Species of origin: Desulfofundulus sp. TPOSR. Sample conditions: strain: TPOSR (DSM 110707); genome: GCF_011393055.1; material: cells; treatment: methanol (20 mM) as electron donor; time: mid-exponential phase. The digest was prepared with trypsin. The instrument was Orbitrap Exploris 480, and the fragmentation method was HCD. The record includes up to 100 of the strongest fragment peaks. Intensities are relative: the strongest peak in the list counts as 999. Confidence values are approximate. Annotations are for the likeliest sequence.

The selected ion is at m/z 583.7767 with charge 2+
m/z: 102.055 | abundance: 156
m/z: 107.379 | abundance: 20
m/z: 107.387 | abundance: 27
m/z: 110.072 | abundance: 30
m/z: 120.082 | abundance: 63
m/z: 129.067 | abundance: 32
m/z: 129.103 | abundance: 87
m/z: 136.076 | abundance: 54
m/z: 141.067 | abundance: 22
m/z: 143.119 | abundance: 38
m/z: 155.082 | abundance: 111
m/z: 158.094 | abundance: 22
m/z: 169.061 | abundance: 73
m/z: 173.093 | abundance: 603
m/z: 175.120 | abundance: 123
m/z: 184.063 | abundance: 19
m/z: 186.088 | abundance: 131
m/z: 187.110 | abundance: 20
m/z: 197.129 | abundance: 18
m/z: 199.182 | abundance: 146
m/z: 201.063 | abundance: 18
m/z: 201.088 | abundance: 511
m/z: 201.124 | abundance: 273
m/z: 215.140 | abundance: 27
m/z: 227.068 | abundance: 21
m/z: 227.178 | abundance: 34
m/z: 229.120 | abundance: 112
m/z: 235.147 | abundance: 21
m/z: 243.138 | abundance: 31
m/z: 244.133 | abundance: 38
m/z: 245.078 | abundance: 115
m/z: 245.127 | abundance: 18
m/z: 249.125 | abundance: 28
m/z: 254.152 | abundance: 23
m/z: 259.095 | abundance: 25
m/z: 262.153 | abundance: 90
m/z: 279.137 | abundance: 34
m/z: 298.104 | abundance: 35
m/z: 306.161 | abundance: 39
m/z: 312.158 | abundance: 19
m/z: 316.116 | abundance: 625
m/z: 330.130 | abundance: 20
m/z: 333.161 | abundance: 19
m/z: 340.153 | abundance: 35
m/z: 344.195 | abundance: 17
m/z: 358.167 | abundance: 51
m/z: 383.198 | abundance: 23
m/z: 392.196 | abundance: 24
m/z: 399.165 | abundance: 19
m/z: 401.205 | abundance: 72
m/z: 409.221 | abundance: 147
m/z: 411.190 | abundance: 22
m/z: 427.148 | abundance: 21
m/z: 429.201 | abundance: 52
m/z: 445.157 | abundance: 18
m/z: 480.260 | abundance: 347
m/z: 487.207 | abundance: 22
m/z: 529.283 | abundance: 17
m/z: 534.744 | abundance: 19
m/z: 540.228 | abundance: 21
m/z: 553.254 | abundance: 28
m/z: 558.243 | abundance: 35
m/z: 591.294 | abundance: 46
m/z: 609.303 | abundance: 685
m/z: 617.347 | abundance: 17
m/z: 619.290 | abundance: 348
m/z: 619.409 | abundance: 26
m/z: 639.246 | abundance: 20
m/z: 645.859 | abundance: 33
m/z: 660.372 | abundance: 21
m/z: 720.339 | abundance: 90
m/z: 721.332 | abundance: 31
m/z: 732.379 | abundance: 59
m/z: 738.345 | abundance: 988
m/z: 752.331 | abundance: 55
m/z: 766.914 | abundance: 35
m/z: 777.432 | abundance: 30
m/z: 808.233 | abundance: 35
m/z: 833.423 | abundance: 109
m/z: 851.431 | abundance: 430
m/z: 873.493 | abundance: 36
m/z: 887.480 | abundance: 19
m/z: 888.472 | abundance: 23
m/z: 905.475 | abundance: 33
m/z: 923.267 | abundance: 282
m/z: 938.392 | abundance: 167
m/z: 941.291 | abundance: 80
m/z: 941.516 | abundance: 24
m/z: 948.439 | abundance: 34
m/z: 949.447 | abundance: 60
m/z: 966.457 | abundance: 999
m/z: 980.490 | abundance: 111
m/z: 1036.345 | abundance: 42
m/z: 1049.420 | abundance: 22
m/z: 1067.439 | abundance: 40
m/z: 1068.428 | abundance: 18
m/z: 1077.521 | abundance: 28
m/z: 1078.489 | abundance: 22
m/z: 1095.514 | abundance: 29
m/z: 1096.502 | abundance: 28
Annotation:
* 175.12 = y1
* 262.15 = y2
* 409.22 = y3
* 480.26 = y4
* 609.30 = y5
* 738.35 = y6
* 851.43 = y7
* 966.46 = y8
* 201.09 = b2
* 316.12 = b3
* 429.20 = b4
* 558.24 = b5
* 158.09 = y1-NH3
* 245.13 = y2-NH3
* 392.20 = y3-NH3
* 591.29 = y5-H2O
* 720.34 = y6-H2O
* 833.42 = y7-H2O
* 948.44 = y8-H2O
* 298.10 = b3-H2O
* 411.19 = b4-H2O
* 540.23 = b5-H2O
* 173.09 = a2
* 401.21 = a4
* 201.12 = int. DL-CO
* 215.14 = int. LE-CO
* 227.07 = int. ED-H2O
* 229.12 = int. DL
* 243.14 = int. LE
* 245.08 = int. ED
* 259.10 = int. EE
* 330.13 = int. EEA
* 487.21 = int. EDLE
* 102.06 = immonium E
* 120.08 = immonium F
First choice: AEDLEEAFSR
Posterior probability: 0.90
Modifications: none; Chemical formula: C49H75N13O20; Calculated monoisotopic mass: 1165.5251 Da; Explained intensity: 69%; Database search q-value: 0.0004; Measured neutral mass: 1165.539 Da